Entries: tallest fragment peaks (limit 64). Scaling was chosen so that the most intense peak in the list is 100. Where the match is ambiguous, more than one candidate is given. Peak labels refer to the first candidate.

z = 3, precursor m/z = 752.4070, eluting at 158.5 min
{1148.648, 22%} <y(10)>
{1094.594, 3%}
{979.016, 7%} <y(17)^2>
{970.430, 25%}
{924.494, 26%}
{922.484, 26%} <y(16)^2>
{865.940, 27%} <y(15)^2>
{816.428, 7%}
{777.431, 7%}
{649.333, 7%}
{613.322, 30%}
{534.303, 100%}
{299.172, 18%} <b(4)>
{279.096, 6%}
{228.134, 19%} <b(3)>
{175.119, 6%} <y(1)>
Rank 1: GVAAIIGC(cam)DIHPLHNVSVLNR
How sure: 0.85
Lower-ranked matches: GVAALIGC(cam)DIHPLHNVSVLNR (0.05)
I/L variants: identical fragment masses.
Molecular formula: C98H163N31O28S; Monoisotopic mass: 2254.2005 Da; Bonds covered: 6 of 20; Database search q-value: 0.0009; Species: Pseudomonas putida; Measured neutral mass: 2254.199 Da; Order not fixed by the main ion series: G1-A3, G7-H11, P12-N20
Likely interfering peptide: YDMGLFKDPYVR, charge 2, m/z 752.37; its peaks: b(2) at 279.10 | y(4) at 534.30 | y(5) at 649.33 | y(7) at 924.49 | b(8) at 970.43 | y(9) at 1094.59

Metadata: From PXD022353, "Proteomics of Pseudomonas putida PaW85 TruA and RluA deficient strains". The sample comes from Pseudomonas putida KT2440. The sample: strain: PaW85 (KT2440 isogenic); material: whole cells; genotype: wild type; medium: M9 glucose + casamino acids; time: mid-log phase. Proteolysis: trypsin. These spectra were measured on LTQ Orbitrap XL.